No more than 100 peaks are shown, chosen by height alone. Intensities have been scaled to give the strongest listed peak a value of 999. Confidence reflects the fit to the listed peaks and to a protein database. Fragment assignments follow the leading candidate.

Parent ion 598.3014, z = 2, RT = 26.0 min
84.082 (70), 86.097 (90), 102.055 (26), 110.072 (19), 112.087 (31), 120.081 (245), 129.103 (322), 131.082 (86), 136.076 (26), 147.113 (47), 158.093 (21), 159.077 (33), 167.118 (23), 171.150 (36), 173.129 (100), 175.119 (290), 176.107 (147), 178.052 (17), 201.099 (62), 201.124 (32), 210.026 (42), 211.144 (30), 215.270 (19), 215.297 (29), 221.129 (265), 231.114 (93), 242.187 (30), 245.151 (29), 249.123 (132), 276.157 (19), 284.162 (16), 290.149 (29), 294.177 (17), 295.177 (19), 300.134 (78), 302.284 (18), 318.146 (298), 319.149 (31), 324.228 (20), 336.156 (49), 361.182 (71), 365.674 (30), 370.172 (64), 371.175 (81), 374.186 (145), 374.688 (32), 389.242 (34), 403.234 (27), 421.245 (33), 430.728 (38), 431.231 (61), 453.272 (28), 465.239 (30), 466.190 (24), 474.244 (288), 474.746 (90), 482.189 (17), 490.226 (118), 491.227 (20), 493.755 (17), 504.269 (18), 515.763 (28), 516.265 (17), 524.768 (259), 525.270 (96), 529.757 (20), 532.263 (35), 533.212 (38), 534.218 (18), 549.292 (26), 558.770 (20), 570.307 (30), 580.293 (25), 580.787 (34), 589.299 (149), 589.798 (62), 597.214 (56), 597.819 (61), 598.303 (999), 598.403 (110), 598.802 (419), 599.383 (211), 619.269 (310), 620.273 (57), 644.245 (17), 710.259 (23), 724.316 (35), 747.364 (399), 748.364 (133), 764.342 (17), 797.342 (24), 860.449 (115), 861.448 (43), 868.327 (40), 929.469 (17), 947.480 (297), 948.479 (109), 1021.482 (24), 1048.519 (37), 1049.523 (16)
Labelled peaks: 175.119: y1 +R | 290.149: y2 +D | 361.182: y3 +A | 490.226: y4 +E | 619.269: y5 +E | 747.364: y6 +K | 374.186: y6^2+ | 860.449: y7 +I | 430.728: y7^2+ | 947.480: y8 +S | 474.244: y8^2+ | 1048.519: y9 +T | 524.768: y9^2+ | 249.123: b2 +FT | 336.156: b3 +S | 1021.482: b9 | 158.093: y1-17 | 365.674: y6-17^2+ | 929.469: y8-18 | 465.239: y8-18^2+ | 515.763: y9-18^2+ | 231.114: b2-18 | 318.146: b3-18 | 431.231: b4-18 | 221.129: a2 | 589.299: precursor-18^2+ | 598.303: precursor^2+ | 173.129: SI-28 internal | 201.124: SI internal | 242.187: IK internal | 84.082: immonium K-17 | 86.097: immonium L/I | 102.055: immonium E | 112.087: immonium R-17 | 120.081: immonium F | 319.149: b3-18 isotope | 374.688: y6^2+ isotope | 474.746: y8^2+ isotope | 491.227: y4 isotope | 516.265: y9-18^2+ isotope | 525.270: y9^2+ isotope | 589.798: precursor-18^2+ isotope | 598.802: precursor^2+ isotope | 620.273: y5 isotope | 748.364: y6 isotope | 861.448: y7 isotope | 948.479: y8 isotope | 1049.523: y9 isotope
Peptide matches: {"FTSIKEEADR": "99%"}
Mods: none
Chemical formula: C51H82N14O19
Error: +0.2 ppm
Matched intensity: 73%
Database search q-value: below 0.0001
Protein: Adhesin domain-containing protein (Esi_0024_0144, D8LJ91)
Residues: 31-40
Taxon: Ectocarpus siliculosus
Observed mass: 1194.588 Da

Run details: Source species: Ectocarpus siliculosus. Sample details: strain: Ec32; material: histones from isolated nuclei; extract: acid-extracted histones, SDS-PAGE gel band, protease digest. The protein sample was treated with trypsin for digestion. Spectra were acquired by HCD fragmentation; the instrument was Q Exactive HF-X.